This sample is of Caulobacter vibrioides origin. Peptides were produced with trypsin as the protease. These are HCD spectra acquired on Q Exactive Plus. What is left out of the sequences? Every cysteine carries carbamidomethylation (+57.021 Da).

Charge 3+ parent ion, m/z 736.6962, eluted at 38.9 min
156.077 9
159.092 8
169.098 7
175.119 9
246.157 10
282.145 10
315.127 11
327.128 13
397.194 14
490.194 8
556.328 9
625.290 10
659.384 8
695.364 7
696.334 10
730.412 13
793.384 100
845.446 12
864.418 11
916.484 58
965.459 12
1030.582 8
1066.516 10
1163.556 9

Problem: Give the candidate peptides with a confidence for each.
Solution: AKWGLPNDYPTTAPAYSEAR
Estimated confidence: 0.99

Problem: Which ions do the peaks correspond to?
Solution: 159.092 W immonium, 169.098 int. AP, 175.119 y1, 246.157 y2, 327.128 int. PND, 397.194 y7(2+), 490.194 int. PNDY, 556.328 b5, 625.290 y5, 696.334 y6, 793.384 y7, 864.418 y8, 965.459 y9, 1066.516 y10, 1163.556 y11

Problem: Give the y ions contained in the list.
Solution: y1, y2, y5, y6, y7, y8, y9, y10 and y11.

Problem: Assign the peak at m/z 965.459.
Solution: The ion at m/z 965.459 is y9, corresponding to the last 9 residues (TAPAYSEAR), charge 1+.

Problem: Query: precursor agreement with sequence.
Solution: Referenced to the computed m/z of 736.6955, the error is +0.9 ppm.

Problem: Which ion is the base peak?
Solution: Ion y7 is the peak at m/z 793.384: the last 7 residues (PAYSEAR), charge 1+.